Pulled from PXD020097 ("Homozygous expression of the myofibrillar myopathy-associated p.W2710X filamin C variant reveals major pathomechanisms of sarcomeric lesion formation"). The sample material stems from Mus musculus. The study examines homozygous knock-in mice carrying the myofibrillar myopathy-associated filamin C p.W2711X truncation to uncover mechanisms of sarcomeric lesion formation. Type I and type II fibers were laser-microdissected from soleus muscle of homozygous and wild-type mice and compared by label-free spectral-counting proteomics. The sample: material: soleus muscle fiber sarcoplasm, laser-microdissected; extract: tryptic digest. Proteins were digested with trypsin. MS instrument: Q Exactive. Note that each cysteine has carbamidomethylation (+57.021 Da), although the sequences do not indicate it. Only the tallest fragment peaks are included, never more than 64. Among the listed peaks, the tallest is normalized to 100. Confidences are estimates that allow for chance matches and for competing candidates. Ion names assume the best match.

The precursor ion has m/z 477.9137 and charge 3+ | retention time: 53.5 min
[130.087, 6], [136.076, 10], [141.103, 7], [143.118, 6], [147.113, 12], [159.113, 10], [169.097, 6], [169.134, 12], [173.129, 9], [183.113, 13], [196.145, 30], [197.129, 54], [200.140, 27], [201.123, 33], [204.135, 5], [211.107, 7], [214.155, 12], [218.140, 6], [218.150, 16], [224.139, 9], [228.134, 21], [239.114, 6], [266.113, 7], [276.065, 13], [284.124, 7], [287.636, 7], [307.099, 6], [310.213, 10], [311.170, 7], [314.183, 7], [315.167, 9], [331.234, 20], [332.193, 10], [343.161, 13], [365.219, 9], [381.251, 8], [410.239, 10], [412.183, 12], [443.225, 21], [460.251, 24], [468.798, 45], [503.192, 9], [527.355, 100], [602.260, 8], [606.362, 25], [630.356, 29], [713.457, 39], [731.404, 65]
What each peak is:
147.113	y1 +K
204.135	y2 +G
332.193	y3 +Q
460.251	y4 +Q
630.356	y6 +GL
731.404	y7 +T
228.134	b2 +NL
343.161	b3 +D
503.192	b4 +C
602.260	b5 +V
130.087	y1-17
314.183	y3-18
443.225	y4-17
211.107	b2-17
200.140	a2
315.167	a3
Top hit: NLDCVVTGLQQGK (very strong)
Chemical formula: C59H102N18O21S
Precursor mass error: +0.4 ppm
Explained intensity: 33%
Protein: Titin (Ttn, A2ASS6)
Protein's organism: Mus musculus
Observed mass: 1430.719 Da
Residues whose order the peaks leave open: N1-L2, G8-L9